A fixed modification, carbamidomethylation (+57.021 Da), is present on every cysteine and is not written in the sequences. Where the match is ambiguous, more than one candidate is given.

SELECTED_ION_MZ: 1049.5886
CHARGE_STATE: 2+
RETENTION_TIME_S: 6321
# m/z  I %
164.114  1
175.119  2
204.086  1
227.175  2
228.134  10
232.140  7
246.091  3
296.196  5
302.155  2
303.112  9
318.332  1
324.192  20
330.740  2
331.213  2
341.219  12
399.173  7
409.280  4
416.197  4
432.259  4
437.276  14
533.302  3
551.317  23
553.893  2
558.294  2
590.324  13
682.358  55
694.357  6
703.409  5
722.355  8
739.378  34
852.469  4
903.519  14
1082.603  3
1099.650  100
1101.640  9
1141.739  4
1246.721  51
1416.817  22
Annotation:
mz,ion
175.12,y1 +R
232.14,y2 +G
331.21,y3 +V
432.26,y4 +T
533.30,y5 +T
590.32,y6 +G
703.41,y7 +L
903.52,y9 +SL
1099.65,y11 +PV
1246.72,y12 +F
1416.82,y14 +GL
324.19,b3 +(pyro)-QVI
437.28,b4 +L
551.32,b5 +N
682.36,b6 +M
739.38,b7 +G
852.47,b8 +L
1082.60,y11-17
722.36,b7-17
296.20,a3
409.28,a4
227.18,int. IL
228.13,int. LN
246.09,int. NM
302.16,int. MGL
303.11,int. NMG
341.22,int. ILN
416.20,int. LNMG
Best hit: (pyro)-QVILNMGLFPVSLLGTTVGR, very strong
Mods: cyclisation to pyroglutamate on the N-terminus
Molecular formula: C96H160N24O26S
Theoretical neutral mass: 2097.1656 Da
Bonds covered: 15 of 19
From protein: Inner membrane complex protein (PF3D7_0522600, Q8I3N7)
Position in protein: 391-410
Taxon: Plasmodium falciparum
Observed mass: 2097.163 Da
Residues the ladder does not order: Q1-I3, P10-V11, S12-L13

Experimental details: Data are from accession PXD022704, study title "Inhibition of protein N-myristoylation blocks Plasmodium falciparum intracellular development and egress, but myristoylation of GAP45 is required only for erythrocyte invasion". Organism: Plasmodium falciparum 3D7. Conditions of this sample: strain: 3D7; material: schizont-stage parasites (saponin-lysed infected erythrocytes); treatment: vehicle (DMSO); time: 11 hours labelling, 34 to 45 hours post-invasion; medium: RPMI 1640 with Albumax II; extract: YnMyr-labelled proteins, neutravidin enriched. The peptides result from digestion with trypsin. MS used: Q Exactive.